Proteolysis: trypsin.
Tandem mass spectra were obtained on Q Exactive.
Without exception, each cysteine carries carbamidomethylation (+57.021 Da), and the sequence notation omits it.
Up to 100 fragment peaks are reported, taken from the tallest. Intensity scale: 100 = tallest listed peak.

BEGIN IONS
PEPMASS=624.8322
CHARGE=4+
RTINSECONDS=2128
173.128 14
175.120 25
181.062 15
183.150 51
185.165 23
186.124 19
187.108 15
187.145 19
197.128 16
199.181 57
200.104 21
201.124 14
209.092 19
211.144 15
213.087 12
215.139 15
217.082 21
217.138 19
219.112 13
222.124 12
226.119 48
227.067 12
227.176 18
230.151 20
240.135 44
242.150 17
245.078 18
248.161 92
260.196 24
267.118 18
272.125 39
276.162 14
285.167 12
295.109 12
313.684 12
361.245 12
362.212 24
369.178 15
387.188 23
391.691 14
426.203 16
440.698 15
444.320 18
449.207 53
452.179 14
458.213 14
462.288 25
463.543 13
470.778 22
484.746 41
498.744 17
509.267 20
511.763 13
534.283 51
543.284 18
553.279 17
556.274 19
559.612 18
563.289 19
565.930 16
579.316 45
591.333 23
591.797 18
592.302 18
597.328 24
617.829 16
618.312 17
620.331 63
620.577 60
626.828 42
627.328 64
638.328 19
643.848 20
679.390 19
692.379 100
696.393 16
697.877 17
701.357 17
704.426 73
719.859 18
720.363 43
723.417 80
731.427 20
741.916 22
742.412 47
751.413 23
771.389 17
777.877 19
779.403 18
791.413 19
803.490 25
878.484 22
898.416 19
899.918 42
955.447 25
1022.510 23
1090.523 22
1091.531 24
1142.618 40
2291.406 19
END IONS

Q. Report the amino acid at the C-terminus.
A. That is lysine (K).

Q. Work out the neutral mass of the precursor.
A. 2495.300 Da, where the mass equals 4 times (m/z − 1.00728).

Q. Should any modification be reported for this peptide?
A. No modification to report.

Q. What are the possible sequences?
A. EDNKQKGDVVLQSDHVIETLTK
Confidence: very strong, 99%

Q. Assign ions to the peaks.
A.
  248.161 y2
  361.245 y3
  462.288 y4
  591.333 y5
  704.426 y6
  803.490 y7
  470.778 y8 2+
  1142.618 y10
  692.379 y12 2+
  741.916 y13 2+
  751.413 y20 3+
  245.078 b2
  458.213 b8 2+
  230.151 y2-H2O
  563.289 y10-NH3 2+
  626.828 y11-H2O 2+
  627.328 y11-NH3 2+
  227.067 b2-H2O
  391.691 b7-H2O 2+
  449.207 b8-H2O 2+
  498.744 b9-H2O 2+
  217.082 a2
  620.331 parent-H2O 4+
  620.577 parent-NH3 4+
  272.125 internal-GDV
Another precursor seems to contribute: EKEPIVGSTDYGKDEDSAEALLK/4 at m/z 624.31, with y2 260.196, b3 387.188, y4 444.320, b5 597.328, b6 696.393, y7 731.427, y10 1090.523